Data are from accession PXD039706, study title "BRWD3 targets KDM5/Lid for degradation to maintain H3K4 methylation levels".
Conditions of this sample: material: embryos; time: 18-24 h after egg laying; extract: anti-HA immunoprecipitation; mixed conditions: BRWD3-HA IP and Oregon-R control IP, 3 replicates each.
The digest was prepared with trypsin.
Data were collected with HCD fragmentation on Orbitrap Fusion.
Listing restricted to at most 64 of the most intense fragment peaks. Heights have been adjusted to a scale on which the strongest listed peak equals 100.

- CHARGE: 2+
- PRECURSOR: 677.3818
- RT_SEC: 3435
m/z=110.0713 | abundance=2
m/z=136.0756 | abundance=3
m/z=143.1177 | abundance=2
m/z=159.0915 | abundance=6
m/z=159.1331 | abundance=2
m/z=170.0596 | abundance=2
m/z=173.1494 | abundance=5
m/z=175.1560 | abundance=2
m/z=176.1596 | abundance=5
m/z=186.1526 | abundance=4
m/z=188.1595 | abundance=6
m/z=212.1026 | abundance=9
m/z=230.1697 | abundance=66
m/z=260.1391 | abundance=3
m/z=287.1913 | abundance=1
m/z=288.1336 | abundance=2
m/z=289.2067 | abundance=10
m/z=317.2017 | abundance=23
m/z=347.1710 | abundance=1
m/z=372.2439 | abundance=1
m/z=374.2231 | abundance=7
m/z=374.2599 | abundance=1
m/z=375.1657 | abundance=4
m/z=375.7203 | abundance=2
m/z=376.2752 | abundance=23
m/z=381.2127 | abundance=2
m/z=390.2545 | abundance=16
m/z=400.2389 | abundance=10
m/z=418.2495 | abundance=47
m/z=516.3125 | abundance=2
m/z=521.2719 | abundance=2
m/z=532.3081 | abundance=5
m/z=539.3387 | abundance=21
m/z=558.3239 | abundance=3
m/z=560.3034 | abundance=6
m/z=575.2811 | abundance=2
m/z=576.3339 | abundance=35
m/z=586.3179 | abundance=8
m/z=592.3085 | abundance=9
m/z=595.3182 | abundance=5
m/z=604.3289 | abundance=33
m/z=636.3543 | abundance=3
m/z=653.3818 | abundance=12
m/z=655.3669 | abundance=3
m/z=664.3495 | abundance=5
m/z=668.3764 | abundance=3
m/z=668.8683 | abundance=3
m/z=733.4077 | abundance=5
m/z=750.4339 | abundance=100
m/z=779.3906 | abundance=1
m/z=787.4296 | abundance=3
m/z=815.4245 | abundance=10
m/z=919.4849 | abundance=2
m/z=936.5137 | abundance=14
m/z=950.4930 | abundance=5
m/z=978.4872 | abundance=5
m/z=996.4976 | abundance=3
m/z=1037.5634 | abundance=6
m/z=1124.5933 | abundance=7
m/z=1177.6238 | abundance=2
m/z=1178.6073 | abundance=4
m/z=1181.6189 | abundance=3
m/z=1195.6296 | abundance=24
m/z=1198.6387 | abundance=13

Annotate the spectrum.
750.4339 -> y4, 230.1697 -> intact tag, 418.2495 -> b2, 576.3339 -> a3, 604.3289 -> b3, 317.2017 -> b1, 376.2752 -> y1, 539.3387 -> y2, 390.2545 -> a2, 936.5137 -> y5, 653.3818 -> y3, 400.2389 -> b2-H2O, 815.4245 -> b5, 289.2067 -> a1, 212.1026 -> internal PN, 586.3179 -> b3-H2O, 159.0915 -> immonium W, 1037.5634 -> y6, 950.4930 -> a6, 733.4077 -> y4-NH3, 978.4872 -> b6, 375.1657 -> internal PNY, 668.3764 -> parent-H2O(2+), 787.4296 -> a5, 636.3543 -> y3-NH3, 136.0756 -> immonium Y, 260.1391 -> internal TW-CO, 668.8683 -> parent-NH3(2+), 919.4849 -> y5-NH3, 288.1336 -> internal TW, 375.7203 -> y4(2+)

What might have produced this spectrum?
[+229.1629]-STWPNYK[+229.1629] 0.99

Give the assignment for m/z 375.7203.
m/z 375.7203: y4(2+), the last 4 residues (PNYK), charge 2+.

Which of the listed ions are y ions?
y1, y2, y3, y4, y5 and y6.

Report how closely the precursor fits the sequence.
The theoretical m/z is 677.3820, which gives an error of -0.3 ppm.

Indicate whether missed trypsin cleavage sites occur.
None.